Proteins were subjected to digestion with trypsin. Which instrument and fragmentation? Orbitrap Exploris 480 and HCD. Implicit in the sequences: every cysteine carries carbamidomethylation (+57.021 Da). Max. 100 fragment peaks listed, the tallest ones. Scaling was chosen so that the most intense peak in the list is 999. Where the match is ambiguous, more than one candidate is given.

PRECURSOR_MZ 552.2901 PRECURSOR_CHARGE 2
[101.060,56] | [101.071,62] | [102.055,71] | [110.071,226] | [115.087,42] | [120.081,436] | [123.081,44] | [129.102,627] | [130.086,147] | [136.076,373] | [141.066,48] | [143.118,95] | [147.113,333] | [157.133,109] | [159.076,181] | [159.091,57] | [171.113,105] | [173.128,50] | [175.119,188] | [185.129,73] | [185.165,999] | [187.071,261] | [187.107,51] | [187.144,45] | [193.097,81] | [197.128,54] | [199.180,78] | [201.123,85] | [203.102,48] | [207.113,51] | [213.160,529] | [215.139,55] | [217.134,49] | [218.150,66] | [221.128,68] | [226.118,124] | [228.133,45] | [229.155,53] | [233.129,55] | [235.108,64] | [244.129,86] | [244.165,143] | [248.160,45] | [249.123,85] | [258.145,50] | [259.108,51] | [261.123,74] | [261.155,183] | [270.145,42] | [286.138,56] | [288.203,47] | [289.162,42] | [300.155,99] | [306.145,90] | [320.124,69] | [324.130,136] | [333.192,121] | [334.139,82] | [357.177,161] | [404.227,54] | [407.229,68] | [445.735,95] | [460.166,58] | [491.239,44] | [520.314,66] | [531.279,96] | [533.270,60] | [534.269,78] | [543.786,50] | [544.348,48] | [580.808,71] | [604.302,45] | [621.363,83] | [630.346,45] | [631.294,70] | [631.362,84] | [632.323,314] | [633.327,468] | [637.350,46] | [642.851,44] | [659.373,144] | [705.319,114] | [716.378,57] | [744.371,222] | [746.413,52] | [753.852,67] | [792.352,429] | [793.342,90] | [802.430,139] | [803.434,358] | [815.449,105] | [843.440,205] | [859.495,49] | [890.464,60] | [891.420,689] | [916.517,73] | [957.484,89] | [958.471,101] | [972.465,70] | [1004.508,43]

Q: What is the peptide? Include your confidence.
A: VIVSGDEAWK
Match probability: 0.99

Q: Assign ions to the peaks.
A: 185.165 a2; 891.420 y8; 129.102 y1-H2O; 213.160 b2; 792.352 y7; 147.113 y1; 130.086 y1-NH3; 226.118 internal VSG-H2O; 333.192 y2; 705.319 y6; 244.129 internal VSG; 102.055 imm E; 533.270 y4; 159.091 imm W; 404.227 y3; 1004.508 y9

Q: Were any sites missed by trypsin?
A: There are none.

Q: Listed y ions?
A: y1, y2, y3, y4, y6, y7, y8 and y9.

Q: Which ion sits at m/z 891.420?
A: Peak at m/z 891.420, assigned y8: the last 8 residues (VSGDEAWK), charge 1+.

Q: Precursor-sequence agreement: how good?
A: The calculated m/z is 552.2902, so the error is -0.2 ppm.